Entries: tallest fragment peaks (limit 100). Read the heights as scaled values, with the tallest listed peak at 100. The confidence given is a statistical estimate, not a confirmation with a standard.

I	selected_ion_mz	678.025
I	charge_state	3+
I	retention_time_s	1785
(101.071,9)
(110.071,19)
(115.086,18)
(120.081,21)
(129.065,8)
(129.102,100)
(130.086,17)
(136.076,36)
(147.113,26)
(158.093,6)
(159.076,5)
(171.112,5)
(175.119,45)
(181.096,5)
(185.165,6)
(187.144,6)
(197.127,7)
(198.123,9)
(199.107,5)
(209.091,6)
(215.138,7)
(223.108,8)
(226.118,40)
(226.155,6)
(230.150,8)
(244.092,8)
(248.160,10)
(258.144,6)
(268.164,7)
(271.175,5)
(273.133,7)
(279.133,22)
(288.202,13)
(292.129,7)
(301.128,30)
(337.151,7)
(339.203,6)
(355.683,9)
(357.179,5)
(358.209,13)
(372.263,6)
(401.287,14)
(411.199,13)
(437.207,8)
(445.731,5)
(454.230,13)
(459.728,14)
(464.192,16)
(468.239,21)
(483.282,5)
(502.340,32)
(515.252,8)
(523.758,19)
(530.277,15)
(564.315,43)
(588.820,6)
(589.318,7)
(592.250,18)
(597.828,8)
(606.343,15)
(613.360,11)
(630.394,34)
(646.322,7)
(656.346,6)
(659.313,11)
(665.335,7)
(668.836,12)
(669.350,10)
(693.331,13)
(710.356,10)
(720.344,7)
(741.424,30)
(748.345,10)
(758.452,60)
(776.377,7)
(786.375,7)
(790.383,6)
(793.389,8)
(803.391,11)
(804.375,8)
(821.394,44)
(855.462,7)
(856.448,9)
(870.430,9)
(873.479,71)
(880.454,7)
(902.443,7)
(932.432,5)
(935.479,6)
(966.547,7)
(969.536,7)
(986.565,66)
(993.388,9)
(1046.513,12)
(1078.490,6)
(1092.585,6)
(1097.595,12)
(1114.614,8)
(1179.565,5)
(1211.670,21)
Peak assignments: y1 = 175.12 | y2 = 288.20 | y3 = 401.29 | y4 = 502.34 | y5 = 630.39 | y6 = 758.45 | y7 = 873.48 | y8 = 986.57 | y9 = 1114.61 | y10 = 1211.67 | y10^2+ = 606.34 | b2 = 230.15 | b4 = 530.28 | b5 = 693.33 | b6 = 821.39 | b6^2+ = 411.20 | b7^2+ = 459.73 | b8 = 1046.51 | b8^2+ = 523.76 | y1-NH3 = 158.09 | y2-NH3 = 271.18 | y5-NH3 = 613.36 | y6-NH3 = 741.42 | y7-H2O = 855.46 | y7-NH3 = 856.45 | y8-NH3 = 969.54 | y9-NH3 = 1097.60 | y10-NH3^2+ = 597.83 | b6-H2O = 803.39 | b6-NH3 = 804.38 | int(TL-CO) = 187.14 | int(TL-H2O) = 197.13 | int(QP-CO) = 198.12 | int(TL) = 215.14 | int(QP) = 226.12 | int(DQ) = 244.09 | int(YH-CO) = 273.13 | int(YQ) = 292.13 | int(YH) = 301.13 | int(PQL) = 339.20 | int(QLD) = 357.18 | int(PQLD) = 454.23 | int(YHY) = 464.19 | int(YHYQ) = 592.25 | immonium Q = 101.07 | immonium H = 110.07 | immonium Y = 136.08
Ranking:
* TKYHYQPQLDQQTLIR | 98%
Mods: none | Explained intensity: 60% | Backbone bonds with an ion: 13 of 15 | Observed mass: 2031.053 Da | Order not shown by the fragments: T1-K2, Y3-H4

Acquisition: Sample conditions: run type: standard. Fragmentation = HCD. The peptides are synthetic standards.